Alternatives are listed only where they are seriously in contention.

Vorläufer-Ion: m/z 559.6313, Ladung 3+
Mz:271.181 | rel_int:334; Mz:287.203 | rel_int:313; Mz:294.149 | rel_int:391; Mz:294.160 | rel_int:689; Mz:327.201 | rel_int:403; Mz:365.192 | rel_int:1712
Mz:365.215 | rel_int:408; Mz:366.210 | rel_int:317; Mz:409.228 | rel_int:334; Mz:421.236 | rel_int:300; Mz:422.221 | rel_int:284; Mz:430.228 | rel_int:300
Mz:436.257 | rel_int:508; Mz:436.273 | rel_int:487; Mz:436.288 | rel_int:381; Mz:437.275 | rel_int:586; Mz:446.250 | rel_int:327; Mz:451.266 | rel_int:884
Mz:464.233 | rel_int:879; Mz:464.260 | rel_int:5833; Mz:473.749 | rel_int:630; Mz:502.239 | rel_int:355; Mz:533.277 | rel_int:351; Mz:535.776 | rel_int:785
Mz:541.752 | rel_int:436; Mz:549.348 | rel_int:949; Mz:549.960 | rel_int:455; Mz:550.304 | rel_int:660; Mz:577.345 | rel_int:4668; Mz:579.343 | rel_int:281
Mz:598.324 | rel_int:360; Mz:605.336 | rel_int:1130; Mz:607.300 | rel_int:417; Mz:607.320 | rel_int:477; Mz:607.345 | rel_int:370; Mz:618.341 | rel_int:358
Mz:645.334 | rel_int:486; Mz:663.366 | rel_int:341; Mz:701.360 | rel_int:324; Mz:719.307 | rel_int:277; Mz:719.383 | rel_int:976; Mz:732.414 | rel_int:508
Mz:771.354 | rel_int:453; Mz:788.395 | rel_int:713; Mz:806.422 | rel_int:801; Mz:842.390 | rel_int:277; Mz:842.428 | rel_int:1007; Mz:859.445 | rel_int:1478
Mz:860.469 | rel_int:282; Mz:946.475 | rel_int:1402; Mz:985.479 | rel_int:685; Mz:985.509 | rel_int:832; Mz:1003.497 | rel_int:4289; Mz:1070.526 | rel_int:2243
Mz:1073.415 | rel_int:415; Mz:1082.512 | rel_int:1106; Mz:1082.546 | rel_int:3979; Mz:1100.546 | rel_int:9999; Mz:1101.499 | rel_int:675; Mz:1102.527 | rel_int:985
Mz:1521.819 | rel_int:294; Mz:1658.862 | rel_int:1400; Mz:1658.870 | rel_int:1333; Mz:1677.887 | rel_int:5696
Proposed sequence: HGVAVIPGSAS(-18.01)GGPGYIR 75%; else HGVAVIPGS(-18.01)ASGGPGYIR 5%; else anything else 20%
Same sequence; the site is what is uncertain.
Observed mass: 1675.872 Da
Peak labels (first sequence): 271.181 (y2-17), 294.160 (b3), 327.201 (GVAV internal), 365.192 (b4), 366.210 (b8(2+)), 430.228 (y9(2+)), 446.250 (b5-18), 451.266 (y3), 464.260 (b5), 473.749 (y10(2+)), 549.348 (a6), 577.345 (b6), 598.324 (y13-18(2+)), 605.336 (y5), 607.320 (y13(2+)), 645.334 (y6-17), 719.383 (y7), 788.395 (y8), 842.428 (y9-17), 859.445 (y9), 946.475 (y10), 985.479 (y11-18), 1003.497 (y11), 1082.546 (y12-18), 1100.546 (y12), 1521.819 (y17-18)

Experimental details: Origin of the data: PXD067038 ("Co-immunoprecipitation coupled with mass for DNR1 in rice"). The sample derives from Oryza sativa. Conditions of this sample: strain: Zhonghua 11; genotype: pAct::DNR1-Flag transgenic; treatment: anti-Flag co-immunoprecipitation of DNR1-Flag; extract: anti-Flag immunoprecipitate, gel band. The digest was prepared with trypsin. Spectra were recorded on autoflex using CID fragmentation.